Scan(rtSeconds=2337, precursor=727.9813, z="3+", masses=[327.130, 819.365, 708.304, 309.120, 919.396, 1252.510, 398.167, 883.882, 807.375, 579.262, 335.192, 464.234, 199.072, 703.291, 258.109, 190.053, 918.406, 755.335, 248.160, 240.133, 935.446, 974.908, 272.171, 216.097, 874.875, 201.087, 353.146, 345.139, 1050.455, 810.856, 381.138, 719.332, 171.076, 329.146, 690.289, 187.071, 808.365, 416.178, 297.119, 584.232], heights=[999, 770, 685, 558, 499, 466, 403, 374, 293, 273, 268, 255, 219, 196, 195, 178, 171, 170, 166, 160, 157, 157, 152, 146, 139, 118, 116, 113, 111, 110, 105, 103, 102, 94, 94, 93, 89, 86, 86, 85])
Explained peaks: y2 +TK (248.160); y3 +S (335.192); y4 +E (464.234); y5 +D (579.262); y6 +E (708.304); y7 +V (807.375); y8 +Q (935.446); y9 +D (1050.455); y11 +SD (1252.510); y13^2 +EK (755.335); y15^2 +GA (819.365); y16^2 +E (883.882); y17^2 +A (919.396); b3 +ESQ (345.139); b4 +A (416.178); y6-H2O (690.289); y8-NH3 (918.406); y15-NH3^2 (810.856); y16-H2O^2 (874.875); y18-NH3^2 (974.908); b2-H2O (199.072); b3-H2O (327.130); b4-H2O (398.167); b6-H2O (584.232); int. EG (187.071); int. AE (201.087); int. SQ (216.097); int. AEG (258.109); int. QAE (329.146)
Suggested sequence: ESQAEGAEKSDDQVEDESTK - 0.99
Modified residues: none
Elemental formula: C85H136N24O43
Calculated mass: 2180.9193 Da
Intensity explained: 81%
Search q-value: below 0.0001

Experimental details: Biological source: Arabidopsis thaliana. Sample conditions: material: seedlings; time: 8 days growth, 6 h biotin labelling; medium: liquid medium; extract: streptavidin-purified biotinylated proteins, on-bead trypsin digest. Protease for the digest: trypsin. Mass spectrometer used: Q Exactive Plus.